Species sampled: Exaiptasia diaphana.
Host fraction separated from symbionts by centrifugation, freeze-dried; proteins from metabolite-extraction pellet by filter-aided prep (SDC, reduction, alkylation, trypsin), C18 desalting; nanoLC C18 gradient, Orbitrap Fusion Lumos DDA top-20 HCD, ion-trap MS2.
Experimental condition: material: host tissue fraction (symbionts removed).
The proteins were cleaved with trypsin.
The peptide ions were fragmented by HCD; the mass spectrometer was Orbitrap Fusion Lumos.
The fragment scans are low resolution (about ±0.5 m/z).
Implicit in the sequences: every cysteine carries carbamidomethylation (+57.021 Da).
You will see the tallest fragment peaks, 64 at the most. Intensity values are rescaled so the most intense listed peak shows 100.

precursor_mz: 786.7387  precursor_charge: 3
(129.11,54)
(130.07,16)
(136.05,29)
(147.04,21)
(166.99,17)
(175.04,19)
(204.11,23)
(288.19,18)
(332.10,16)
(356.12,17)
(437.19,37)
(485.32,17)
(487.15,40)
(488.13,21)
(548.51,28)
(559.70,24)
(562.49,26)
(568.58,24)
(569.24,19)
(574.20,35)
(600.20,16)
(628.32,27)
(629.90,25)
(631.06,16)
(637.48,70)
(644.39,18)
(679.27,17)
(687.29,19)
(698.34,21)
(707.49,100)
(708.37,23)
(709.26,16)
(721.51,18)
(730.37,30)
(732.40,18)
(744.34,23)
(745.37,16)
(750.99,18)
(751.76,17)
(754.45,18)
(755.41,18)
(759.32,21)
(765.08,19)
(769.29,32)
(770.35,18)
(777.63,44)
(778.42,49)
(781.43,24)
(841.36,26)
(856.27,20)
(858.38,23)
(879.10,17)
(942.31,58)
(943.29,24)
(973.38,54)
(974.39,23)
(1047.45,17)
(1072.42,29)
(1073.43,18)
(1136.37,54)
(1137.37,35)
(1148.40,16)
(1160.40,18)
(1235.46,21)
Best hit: KQDIKDQPGIYVDNGISPNEK
Posterior probability: 99%
Lower-ranked matches: none in contention
Modified residues: none; Mass error: +3.4 ppm; Bonds covered: 11 of 20; From protein: Neural cell adhesion molecule 1-like (A0A913XXA0); Residues: 64-84; Residues whose order the peaks leave open: K1-I4, K5-Q7, P8-I10, P18-E20
Peak identities:
(129.11,54) b2 2+ or y1-H2O
(130.07,16) ?
(136.05,29) Y immonium
(147.04,21) y1
(166.99,17) ?
(175.04,19) ?
(204.11,23) ?
(288.19,18) ?
(332.10,16) ?
(356.12,17) ?
(437.19,37) ?
(485.32,17) b4
(487.15,40) y4
(488.13,21) ?
(548.51,28) ?
(559.70,24) ?
(562.49,26) b10 2+
(568.58,24) ?
(569.24,19) ?
(574.20,35) y5
(600.20,16) ?
(628.32,27) ?
(629.90,25) ?
(631.06,16) ?
(637.48,70) ?
(644.39,18) ?
(679.27,17) ?
(687.29,19) y6
(698.34,21) ?
(707.49,100) ?
(708.37,23) ?
(709.26,16) ?
(721.51,18) ?
(730.37,30) ?
(732.40,18) ?
(744.34,23) y7
(745.37,16) ?
(750.99,18) b13 2+
(751.76,17) ?
(754.45,18) ?
(755.41,18) ?
(759.32,21) ?
(765.08,19) ?
(769.29,32) ?
(770.35,18) ?
(777.63,44) ?
(778.42,49) ?
(781.43,24) ?
(841.36,26) y8-NH3
(856.27,20) b7
(858.38,23) y8
(879.10,17) ?
(942.31,58) ?
(943.29,24) ?
(973.38,54) y9
(974.39,23) y9 M+1
(1047.45,17) ?
(1072.42,29) y10
(1073.43,18) y10 M+1
(1136.37,54) ?
(1137.37,35) ?
(1148.40,16) ?
(1160.40,18) ?
(1235.46,21) y11